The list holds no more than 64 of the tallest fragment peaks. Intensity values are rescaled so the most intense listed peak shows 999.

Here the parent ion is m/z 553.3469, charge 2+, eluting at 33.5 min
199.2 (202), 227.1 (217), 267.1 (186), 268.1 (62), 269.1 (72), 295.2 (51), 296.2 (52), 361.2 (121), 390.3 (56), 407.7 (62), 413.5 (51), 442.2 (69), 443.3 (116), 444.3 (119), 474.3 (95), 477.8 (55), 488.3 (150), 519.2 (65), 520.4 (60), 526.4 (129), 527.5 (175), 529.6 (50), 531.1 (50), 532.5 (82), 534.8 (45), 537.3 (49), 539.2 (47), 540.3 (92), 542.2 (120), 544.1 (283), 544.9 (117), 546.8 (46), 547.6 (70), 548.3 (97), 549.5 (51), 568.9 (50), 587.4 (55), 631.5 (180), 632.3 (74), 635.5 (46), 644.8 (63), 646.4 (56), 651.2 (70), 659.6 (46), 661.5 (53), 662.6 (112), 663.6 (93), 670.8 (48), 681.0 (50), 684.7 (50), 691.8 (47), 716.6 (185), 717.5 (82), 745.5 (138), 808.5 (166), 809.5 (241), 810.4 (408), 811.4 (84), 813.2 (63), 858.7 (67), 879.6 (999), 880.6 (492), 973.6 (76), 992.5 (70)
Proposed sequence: ILYELLLTK (confident)
Molecular formula: C54H92N10O14
Monoisotopic mass: 1104.6794 Da
Intensity explained: 38%
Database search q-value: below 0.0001
Species: Eubacterium limosum
Annotated peaks:
- a2, 199.2
- b2, 227.1
- y3, 361.2
- b3, 390.3
- y4, 474.3
- b4, 519.2
- y5, 587.4
- y6, 716.6
- y6 isotope, 717.5
- b6, 745.5
- b7, 858.7
- y7, 879.6
- y7 isotope, 880.6
- y8, 992.5

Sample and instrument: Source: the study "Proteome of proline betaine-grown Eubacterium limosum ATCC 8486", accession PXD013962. The sample was taken from Eubacterium limosum. The sample: strain: ATCC 8486; material: cells; medium: defined medium with 50 mM proline betaine; treatment: growth substrate proline betaine. Protease: trypsin. The spectra were recorded on Orbitrap Fusion. The fragment scans are low resolution (about ±0.5 m/z).